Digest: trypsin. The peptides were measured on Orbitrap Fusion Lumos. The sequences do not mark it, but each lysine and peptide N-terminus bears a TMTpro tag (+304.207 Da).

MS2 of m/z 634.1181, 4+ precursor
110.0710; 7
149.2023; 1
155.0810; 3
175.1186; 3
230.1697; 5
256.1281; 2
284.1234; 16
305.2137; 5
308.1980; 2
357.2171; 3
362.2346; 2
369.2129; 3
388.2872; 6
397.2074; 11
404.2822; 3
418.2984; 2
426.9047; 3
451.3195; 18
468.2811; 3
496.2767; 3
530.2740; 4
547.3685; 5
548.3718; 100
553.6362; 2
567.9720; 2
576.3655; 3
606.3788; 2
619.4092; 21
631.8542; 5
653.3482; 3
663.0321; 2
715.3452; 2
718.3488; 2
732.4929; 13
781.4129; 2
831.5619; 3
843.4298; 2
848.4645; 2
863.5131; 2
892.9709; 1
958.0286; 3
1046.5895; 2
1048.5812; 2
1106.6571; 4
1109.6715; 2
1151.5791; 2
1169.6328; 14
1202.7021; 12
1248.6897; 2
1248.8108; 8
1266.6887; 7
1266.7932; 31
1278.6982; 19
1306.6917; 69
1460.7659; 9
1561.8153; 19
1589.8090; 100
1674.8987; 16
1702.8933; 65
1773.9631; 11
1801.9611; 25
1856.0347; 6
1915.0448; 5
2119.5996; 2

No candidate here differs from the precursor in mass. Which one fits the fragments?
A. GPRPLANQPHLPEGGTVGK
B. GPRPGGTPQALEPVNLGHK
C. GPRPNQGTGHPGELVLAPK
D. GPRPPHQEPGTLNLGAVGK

The answer is GPRPNQGTGHPGELVLAPK, option C. Matched b and y fragment ions: 4 for A, 3 for B, 15 for C and 4 for D.

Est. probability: 99%
Peak identities: 110.0710 -> immonium H, 155.0810 -> int(PG), 284.1234 -> int(PGE), 305.2137 -> whole tag, 308.1980 -> b3++, 362.2346 -> b1, 397.2074 -> int(PGEL), 451.3195 -> y1, 496.2767 -> int(PGELV), 548.3718 -> y2, 619.4092 -> y3, 732.4929 -> y4, 831.5619 -> y5, 843.4298 -> b14-NH3++, 892.9709 -> b15-NH3++, 958.0286 -> b16++, 1169.6328 -> b9, 1278.6982 -> a10, 1306.6917 -> b10, 1460.7659 -> b12, 1561.8153 -> a13, 1589.8090 -> b13, 1674.8987 -> a14, 1702.8933 -> b14, 1773.9631 -> a15, 1801.9611 -> b15, 1915.0448 -> b16